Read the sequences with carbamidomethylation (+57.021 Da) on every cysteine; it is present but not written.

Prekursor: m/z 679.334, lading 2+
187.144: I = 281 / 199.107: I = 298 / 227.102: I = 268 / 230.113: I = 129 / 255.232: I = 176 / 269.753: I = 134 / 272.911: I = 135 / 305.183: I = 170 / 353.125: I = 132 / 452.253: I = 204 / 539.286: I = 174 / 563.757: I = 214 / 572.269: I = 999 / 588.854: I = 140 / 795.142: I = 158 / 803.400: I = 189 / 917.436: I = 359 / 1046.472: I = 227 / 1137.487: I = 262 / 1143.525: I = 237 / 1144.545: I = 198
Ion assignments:
mz,ion
187.144,a2
199.107,internal-TP
227.102,internal-PE
230.113,internal-ATG
305.183,y3
539.286,y5
563.757,y10-17^2+
572.269,y10^2+
803.400,y7
917.436,y8
1046.472,y9
1137.487,b10-17
1143.525,y10
Matches:
1. LTPENTYYATGK [99%]
Mods: none
Monoisotopic mass: 1356.6561 Da
Matched intensity: 75%
Bonds covered: 6 of 11
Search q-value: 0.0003
From protein: Small ribosomal subunit protein uS9 (rpsI, O67723)
Organism: Aquifex aeolicus
Observed mass: 1356.653 Da
Residues the ladder does not order: L1-T2, T6-Y7, Y8-A9, T10-K12

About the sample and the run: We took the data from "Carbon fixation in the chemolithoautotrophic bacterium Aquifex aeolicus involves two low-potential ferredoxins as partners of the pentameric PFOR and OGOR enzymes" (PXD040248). The sample was prepared from Aquifex aeolicus. Sample conditions: strain: VF5; material: cells; medium: SME mineral medium with H2/CO2 and thiosulfate; time: late exponential phase; extract: soluble fraction. Digestion was done with trypsin. Run on Q Exactive, fragmented with HCD.